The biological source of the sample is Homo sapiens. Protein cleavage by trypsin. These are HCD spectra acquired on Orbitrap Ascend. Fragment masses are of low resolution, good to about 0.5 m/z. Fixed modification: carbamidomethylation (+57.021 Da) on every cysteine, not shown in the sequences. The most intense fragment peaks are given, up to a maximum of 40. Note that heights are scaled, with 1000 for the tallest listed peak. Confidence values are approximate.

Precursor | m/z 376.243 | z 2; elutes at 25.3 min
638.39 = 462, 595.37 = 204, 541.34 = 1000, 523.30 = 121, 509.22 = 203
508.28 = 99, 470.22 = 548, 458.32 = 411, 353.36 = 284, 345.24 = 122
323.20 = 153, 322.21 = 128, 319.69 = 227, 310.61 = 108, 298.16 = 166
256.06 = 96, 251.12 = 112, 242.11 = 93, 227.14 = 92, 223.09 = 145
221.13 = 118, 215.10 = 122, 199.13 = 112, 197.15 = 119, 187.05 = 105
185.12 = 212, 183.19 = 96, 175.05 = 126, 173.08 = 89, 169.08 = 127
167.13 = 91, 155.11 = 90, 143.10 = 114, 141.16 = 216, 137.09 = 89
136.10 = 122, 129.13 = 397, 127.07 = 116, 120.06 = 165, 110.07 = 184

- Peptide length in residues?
  7 amino acid residues.

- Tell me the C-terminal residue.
  Lysine [K].

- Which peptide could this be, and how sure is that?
    LATLPTK(+8.01), probability 0.98

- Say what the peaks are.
  y6+	638.39
y3+	353.36
y6++	319.69
b2+	185.12
y2+	256.06
b2-H2O+	167.13
y1+	155.11